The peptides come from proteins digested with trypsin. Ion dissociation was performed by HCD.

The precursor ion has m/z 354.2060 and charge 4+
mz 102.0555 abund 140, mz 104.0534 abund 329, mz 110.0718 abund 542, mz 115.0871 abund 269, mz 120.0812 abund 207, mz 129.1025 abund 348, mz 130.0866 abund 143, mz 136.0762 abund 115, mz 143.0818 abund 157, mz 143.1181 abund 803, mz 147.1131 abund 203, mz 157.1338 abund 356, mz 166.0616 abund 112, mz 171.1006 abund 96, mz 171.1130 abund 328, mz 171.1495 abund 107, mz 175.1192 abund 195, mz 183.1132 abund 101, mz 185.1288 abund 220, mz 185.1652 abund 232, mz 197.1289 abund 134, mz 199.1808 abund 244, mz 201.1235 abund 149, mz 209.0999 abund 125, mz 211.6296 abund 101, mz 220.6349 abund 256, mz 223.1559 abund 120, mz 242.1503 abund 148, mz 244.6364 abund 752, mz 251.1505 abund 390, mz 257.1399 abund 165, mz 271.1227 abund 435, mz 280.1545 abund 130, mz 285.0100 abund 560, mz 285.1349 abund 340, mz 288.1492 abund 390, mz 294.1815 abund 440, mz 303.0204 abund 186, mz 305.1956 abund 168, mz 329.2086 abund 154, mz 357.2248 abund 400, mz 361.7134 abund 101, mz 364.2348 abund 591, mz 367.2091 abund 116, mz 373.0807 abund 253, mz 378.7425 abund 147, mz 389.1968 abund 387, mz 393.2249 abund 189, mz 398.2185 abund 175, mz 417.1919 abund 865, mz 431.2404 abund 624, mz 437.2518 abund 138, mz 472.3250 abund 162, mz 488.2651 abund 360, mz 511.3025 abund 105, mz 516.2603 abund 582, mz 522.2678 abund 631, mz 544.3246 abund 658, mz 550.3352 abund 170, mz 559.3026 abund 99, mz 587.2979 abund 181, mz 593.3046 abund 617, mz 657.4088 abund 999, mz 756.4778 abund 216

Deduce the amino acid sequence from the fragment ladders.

The precursor ion at m/z 354.2060 carries charge 4+, so its neutral mass is 1412.795 Da.

y ions read from the C-terminal end; the starting point is water plus a proton (19.018):
y1 147.1131: +128.0953 = K
y2 294.1815: +147.0684 = F
y3 431.2404: +137.0589 = H
y4 544.3246: +113.0842 = L/I
y5 657.4088: +113.0842 = L/I
y6 756.4778: +99.0690 = V
From the last y ion to the whole peptide (MH+): 657.32 = a stretch of undetermined residues

b series, read from the N-terminus, beginning at a proton (1.007):
b2 288.1492: +287.1419 = a gap that may be M + R, or T + W (this step gives no order)
b3 417.1919: +129.0427 = E
b4 516.2603: +99.0684 = V
b5 587.2979: +71.0376 = A

Joining the ladders at b 587.2979 and y 756.4778: 71.03 = A

From these steps alone: [gap 287.1419]EVAAVLLHFK. Leu and Ile weigh the same, so both are written L.

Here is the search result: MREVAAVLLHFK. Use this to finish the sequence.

- MR: calculated 287.142, observed 287.1419
The peptide's calculated mass is 1412.796 Da.

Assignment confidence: 99%
Marked peaks: 102.0555 (imm E); 104.0534 (imm M); 110.0718 (imm H); 120.0812 (imm F); 129.1025 (y1-H2O); 130.0866 (y1-NH3); 147.1131 (y1); 209.0999 (b3 2+); 242.1503 (internal-VAA); 271.1227 (b2-NH3); 288.1492 (b2); 294.1815 (y2); 329.2086 (y5 2+); 364.2348 (internal-LLH); 378.7425 (y6 2+); 389.1968 (a3); 398.2185 (internal-LHF); 417.1919 (b3); 431.2404 (y3); 488.2651 (a4); 511.3025 (internal-LLHF); 516.2603 (b4); 544.3246 (y4); 559.3026 (a5); 587.2979 (b5); 657.4088 (y5); 756.4778 (y6)